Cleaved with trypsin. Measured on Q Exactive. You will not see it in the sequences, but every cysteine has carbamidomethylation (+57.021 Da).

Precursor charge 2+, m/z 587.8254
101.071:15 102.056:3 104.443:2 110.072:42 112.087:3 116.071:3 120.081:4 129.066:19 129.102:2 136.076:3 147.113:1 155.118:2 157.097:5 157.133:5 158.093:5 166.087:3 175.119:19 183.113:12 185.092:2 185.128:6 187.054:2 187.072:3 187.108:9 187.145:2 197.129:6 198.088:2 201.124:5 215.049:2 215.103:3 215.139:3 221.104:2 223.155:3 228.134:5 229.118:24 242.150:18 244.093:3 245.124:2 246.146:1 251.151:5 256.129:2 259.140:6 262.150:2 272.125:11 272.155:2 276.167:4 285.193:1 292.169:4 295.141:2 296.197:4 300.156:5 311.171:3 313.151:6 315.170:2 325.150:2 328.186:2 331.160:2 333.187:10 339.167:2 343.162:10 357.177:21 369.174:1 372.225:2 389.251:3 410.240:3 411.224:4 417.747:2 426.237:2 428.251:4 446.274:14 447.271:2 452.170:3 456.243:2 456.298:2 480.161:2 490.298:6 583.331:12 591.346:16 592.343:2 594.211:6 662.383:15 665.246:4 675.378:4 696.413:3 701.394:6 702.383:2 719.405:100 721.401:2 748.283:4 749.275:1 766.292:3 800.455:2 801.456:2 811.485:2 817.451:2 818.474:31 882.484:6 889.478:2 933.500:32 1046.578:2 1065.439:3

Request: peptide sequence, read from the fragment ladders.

Precursor record: m/z 587.8254 | charge 2+ | neutral mass 1173.636 Da.

y series, C-terminal end first, starting from the mass of water plus a proton (19.018):
y1 175.119: +156.101 = R
y2 276.167: +101.048 = T
y3 389.251: +113.084 = L/I
y4 490.298: +101.047 = T
y5 591.346: +101.048 = T
y6 662.383: +71.037 = A
y7 719.405: +57.022 = G
y8 818.474: +99.069 = V
y9 933.500: +115.026 = D
y10 1046.578: +113.078 = L/I
Remainder from the last y ion to MH+: 128.07 = a gap consistent with Q, or A + G

We read the b series from the N-terminus, starting from a proton (1.007):
b? 129.066: +128.059 = a gap consistent with Q, or A + G
b? 242.150: +113.084 = L/I
b? 357.177: +115.027 = D
b? 456.243: +99.066 = V

Reading, N- to C-terminus: [128.059 Da]LDVGATTLTR (unresolved stretches are given as masses). L = Leu or Ile.

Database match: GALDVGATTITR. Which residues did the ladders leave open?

Gap 128.059 -> GA (128.059)
Calculated mass 1173.635 Da; observed 1173.636 Da.

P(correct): 0.99
Interpreted peaks:
* 101.071 = a2
* 112.087 = imm R-NH3
* 129.066 = b2
* 129.102 = internal-VG-CO
* 157.097 = internal-VG
* 157.133 = internal-AL-CO
* 158.093 = y1-NH3
* 175.119 = y1
* 185.128 = internal-AL
* 187.108 = internal-DV-CO
* 187.145 = internal-TI-CO
* 197.129 = internal-TI-H2O
* 201.124 = internal-LD-CO
* 215.103 = internal-DV
* 215.139 = internal-TI
* 228.134 = internal-VGA
* 229.118 = internal-LD
* 242.150 = b3
* 259.140 = y2-NH3
* 272.125 = internal-DVG
* 276.167 = y2
* 300.156 = internal-ALD
* 328.186 = internal-LDV
* 331.160 = internal-GATT
* 339.167 = b4-H2O
* 343.162 = internal-DVGA
* 357.177 = b4
* 372.225 = y3-NH3
* 389.251 = y3
* 428.251 = a5
* 456.243 = b5
* 490.298 = y4
* 591.346 = y5
* 662.383 = y6
* 701.394 = y7-H2O
* 702.383 = y7-NH3
* 719.405 = y7
* 818.474 = y8
* 933.500 = y9
* 1046.578 = y10